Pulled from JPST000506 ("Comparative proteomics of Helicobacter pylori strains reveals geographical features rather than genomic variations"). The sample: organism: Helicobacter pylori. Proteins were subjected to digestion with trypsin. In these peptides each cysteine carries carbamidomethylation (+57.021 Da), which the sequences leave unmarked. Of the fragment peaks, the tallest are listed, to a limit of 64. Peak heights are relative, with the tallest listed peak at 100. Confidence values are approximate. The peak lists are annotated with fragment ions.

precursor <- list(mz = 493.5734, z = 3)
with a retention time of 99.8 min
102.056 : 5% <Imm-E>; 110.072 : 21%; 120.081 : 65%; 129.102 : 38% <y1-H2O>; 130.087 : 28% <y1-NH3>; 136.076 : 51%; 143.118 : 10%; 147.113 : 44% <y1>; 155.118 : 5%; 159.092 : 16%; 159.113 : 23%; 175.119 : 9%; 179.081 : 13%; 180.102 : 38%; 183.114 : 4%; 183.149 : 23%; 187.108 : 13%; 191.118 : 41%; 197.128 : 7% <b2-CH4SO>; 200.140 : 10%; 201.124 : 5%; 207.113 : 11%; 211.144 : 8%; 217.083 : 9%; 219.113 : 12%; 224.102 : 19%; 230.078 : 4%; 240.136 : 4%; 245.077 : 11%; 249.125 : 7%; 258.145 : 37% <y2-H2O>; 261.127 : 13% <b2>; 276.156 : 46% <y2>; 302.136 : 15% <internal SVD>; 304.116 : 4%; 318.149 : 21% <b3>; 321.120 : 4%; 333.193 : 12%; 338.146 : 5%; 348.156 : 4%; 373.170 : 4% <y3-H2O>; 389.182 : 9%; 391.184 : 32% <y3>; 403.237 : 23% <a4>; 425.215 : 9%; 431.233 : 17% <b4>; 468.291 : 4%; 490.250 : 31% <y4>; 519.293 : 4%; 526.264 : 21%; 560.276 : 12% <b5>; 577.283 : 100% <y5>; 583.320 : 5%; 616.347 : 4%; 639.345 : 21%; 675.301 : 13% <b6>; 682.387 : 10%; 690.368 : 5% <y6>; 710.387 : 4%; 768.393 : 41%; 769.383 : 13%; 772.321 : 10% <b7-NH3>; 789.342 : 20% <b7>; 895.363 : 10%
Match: LM(+15.99)GIEDNISVDEK
Reliability: very high, 99%
Modifications: oxidation on M2; Theoretical neutral mass: 1477.6970 Da; Intensity explained: 46%; Cleavages seen: 11 of 12; Species: Helicobacter pylori
Probably co-isolated: AFEITSYR, charge 2, m/z 493.75; its peaks: 175.119 y1, 219.113 b2, 348.156 b3, 425.215 y3, 526.264 y4, 639.345 y5, 768.393 y6